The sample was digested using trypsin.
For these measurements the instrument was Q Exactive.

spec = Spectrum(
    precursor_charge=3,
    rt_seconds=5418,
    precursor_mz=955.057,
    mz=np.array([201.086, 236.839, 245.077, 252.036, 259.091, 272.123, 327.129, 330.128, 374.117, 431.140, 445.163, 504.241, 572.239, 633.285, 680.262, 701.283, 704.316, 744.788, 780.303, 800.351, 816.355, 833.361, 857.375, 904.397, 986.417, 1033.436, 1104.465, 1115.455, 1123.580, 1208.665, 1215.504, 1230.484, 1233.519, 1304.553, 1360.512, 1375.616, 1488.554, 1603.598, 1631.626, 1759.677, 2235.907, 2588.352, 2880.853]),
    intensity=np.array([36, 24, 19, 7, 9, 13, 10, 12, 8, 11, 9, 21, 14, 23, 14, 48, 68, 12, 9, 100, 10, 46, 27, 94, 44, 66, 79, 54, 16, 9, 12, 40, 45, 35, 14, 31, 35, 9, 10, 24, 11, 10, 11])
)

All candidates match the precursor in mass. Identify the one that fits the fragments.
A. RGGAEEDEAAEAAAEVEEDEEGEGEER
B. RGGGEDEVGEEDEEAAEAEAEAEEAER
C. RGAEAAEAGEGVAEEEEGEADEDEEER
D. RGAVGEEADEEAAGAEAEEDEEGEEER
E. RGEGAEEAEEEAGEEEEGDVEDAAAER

B: RGGGEDEVGEEDEEAAEAEAEAEEAER. Number of matched b and y ions: 2 for A, 22 for B, 0 for C, 1 for D and 1 for E.

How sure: 0.99
Fragment assignments:
y4	504.241
y5	633.285
y6	704.316
y7	833.361
y8	904.397
y9	1033.436
y10	1104.465
y11	1233.519
y12	1304.553
y13	1375.616
b6	572.239
b7	701.283
b8	800.351
b9	857.375
b10	986.417
b11	1115.455
b12	1230.484
b13++	680.262
b14	1488.554
b14++	744.788
b15++	780.303
b17	1759.677
y11-H2O	1215.504
int. EA	201.086
int. ED	245.077
int. EE	259.091
int. EAA	272.123
int. EEA	330.128
int. EDE	374.117
int. GEDE	431.140